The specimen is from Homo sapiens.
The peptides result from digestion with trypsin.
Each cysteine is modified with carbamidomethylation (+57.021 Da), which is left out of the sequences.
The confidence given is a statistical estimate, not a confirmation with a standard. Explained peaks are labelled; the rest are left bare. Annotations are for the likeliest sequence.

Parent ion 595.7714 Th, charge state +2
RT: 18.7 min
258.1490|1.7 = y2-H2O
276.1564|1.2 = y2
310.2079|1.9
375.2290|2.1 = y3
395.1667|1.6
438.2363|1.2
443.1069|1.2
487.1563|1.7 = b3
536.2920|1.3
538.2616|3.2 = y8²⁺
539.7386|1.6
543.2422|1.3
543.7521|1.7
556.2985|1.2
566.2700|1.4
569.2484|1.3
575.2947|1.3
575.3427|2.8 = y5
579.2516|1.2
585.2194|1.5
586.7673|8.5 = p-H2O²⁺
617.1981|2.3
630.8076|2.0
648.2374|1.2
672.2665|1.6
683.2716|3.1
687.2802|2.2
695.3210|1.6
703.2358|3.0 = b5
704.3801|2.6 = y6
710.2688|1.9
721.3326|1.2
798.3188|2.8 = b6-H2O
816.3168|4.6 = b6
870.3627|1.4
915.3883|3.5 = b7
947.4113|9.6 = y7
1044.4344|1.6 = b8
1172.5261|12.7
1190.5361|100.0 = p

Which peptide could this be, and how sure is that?
1) DKY(+79.97)ESLVEK	high